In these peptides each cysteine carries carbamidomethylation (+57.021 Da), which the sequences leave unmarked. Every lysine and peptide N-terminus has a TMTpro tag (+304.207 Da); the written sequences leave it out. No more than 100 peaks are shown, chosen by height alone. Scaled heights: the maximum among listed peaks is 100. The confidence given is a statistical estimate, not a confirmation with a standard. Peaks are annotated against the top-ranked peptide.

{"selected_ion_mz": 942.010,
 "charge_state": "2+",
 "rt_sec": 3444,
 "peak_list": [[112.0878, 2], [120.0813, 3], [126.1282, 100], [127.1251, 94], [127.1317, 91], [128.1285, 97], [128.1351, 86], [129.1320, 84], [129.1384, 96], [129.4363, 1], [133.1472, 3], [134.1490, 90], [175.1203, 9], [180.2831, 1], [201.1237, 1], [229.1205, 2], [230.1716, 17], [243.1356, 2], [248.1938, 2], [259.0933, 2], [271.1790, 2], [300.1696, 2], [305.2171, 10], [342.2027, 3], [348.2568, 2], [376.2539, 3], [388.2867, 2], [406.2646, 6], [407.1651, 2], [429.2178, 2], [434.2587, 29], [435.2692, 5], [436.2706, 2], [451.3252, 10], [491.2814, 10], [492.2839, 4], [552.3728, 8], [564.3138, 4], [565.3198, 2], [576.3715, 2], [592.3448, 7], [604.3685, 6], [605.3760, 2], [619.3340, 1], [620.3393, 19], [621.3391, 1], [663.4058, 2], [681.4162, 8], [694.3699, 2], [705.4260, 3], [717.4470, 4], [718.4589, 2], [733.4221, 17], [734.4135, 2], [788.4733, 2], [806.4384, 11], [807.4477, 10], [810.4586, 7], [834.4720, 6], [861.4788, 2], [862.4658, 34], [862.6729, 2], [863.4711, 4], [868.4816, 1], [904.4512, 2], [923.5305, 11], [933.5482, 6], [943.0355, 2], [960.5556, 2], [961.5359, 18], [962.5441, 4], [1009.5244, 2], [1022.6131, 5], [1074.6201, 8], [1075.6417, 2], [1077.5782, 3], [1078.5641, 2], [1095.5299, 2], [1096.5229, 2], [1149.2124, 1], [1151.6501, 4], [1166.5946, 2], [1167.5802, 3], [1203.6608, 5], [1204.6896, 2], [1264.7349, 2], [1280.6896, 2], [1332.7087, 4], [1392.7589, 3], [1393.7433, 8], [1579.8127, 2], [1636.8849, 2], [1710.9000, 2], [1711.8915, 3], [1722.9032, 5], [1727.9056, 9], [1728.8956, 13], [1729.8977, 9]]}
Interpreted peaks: 175.1203 = y1 +R, 435.2692 = y3 +FL, 564.3138 = y4 +E, 806.4384 = y6 +IE, 1095.5299 = y9 +SSD, 1392.7589 = y12 +IIA, 376.2539 = b1 +A, 491.2814 = b2 +D, 604.3685 = b3 +I, 717.4470 = b4 +I, 788.4733 = b5 +A, 1077.5782 = b8 +SSD, 271.1790 = y2-NH3, 904.4512 = y7-NH3, 348.2568 = a1, 576.3715 = a3, 112.0878 = imm(R-NH3), 120.0813 = imm(F), 305.2171 = tag ion, 126.1282 = tag reporter, 127.1251 = tag reporter, 127.1317 = tag reporter, 128.1285 = tag reporter, 128.1351 = tag reporter, 129.1320 = tag reporter, 129.1384 = tag reporter, 133.1472 = tag reporter, 134.1490 = tag reporter, 436.2706 = y3 isotope, 492.2839 = b2 isotope, 565.3198 = y4 isotope, 605.3760 = b3 isotope, 807.4477 = y6 isotope
Best candidate: ADIIASSDIEEFLR [0.99]
Elemental formula: C77[13C]7H136N18[15N]2O28 | Calculated mass: 1882.0008 Da | Intensity explained: 71% | Bond coverage: 9 of 13 | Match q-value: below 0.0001 | Source protein: Tyrosine-protein kinase receptor TYRO3 (Tyro3, P55144) | Residues: 544-557 | Taxon: Mus musculus | Measured neutral mass: 1882.005 Da | Order not fixed by the main ion series: S6-D8, I9-E10, F12-L13

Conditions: The sample was sourced from Mus musculus. Conditions of this sample: material: medial prefrontal cortex. Proteolytic enzyme: trypsin. Instrument of acquisition: Orbitrap Fusion Lumos.